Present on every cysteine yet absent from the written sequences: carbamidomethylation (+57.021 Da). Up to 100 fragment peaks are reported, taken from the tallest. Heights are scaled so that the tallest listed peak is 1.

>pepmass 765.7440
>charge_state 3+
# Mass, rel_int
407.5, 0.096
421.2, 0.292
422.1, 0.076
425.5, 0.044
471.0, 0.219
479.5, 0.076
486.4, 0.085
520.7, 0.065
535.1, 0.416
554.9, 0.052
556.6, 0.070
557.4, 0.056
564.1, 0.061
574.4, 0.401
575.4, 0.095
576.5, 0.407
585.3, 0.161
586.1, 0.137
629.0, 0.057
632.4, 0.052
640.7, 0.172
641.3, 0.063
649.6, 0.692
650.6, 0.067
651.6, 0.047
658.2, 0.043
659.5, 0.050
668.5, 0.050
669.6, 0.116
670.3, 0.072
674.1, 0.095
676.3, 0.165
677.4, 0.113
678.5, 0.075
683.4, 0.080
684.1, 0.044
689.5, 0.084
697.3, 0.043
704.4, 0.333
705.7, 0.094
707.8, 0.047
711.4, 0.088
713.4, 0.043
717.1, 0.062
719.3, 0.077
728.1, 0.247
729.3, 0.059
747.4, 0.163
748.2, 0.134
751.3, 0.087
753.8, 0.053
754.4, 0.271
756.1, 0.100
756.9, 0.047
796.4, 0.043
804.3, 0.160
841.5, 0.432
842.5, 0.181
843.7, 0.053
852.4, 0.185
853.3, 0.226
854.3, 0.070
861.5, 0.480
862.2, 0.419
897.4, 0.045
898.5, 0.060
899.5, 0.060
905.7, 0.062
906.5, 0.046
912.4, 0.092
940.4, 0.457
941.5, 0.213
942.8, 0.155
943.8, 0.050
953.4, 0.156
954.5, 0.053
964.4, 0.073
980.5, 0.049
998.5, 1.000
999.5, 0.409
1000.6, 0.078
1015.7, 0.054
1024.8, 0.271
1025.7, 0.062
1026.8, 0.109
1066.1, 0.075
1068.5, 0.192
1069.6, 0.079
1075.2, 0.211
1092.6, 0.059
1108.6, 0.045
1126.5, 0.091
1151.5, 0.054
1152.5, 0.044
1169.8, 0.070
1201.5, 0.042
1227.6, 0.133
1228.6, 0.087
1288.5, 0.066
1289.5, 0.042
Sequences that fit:
- SRLEAFHVQTKPVIDYYTK, firm, 99%
Modified residues: none
Elemental formula: C106H163N27O30
Calculated mass: 2294.2059 Da
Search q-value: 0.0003
Protein: Adenylate kinase 3 (ADK-A, Q08479)
Position in protein: 198-216
Protein's organism: Oryza sativa
Neutral mass: 2294.210 Da
Stretches of unproven order: S1-R2, L3-E4, A5-F6, P12-V13
Peak identities: y(4) 574.4, y(8) 998.5, y(9) 1126.5, y(10) 1227.6, y(12)²⁺ 728.1, y(13)²⁺ 796.4, y(15)²⁺ 905.7, y(17)²⁺ 1026.8, b(4) 486.4, b(6) 704.4, b(7) 841.5, b(7)²⁺ 421.2, b(8) 940.4, b(8)²⁺ 471.0, b(9) 1068.5, b(9)²⁺ 535.1, b(10)²⁺ 585.3, b(11)²⁺ 649.6, b(13)²⁺ 747.4, b(14)²⁺ 804.3, b(15)²⁺ 861.5, b(17)²⁺ 1024.8, b(18)²⁺ 1075.2, y(8)-H2O 980.5, b(10)-H2O²⁺ 576.5, a(6) 676.3, a(8) 912.4, y(4) isotope 575.4, b(7) isotope 842.5, b(8) isotope 941.5, y(8) isotope 999.5, b(9) isotope 1069.6, y(10) isotope 1228.6

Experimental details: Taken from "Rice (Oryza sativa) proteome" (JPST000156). Material from Oryza sativa was analysed. Sample conditions: material: undifferentiated cultured cells; extract: tryptic digest. Protease for the digest: trypsin. Instrument of acquisition: LTQ Orbitrap. Fragment masses are of low resolution, good to about 0.5 m/z.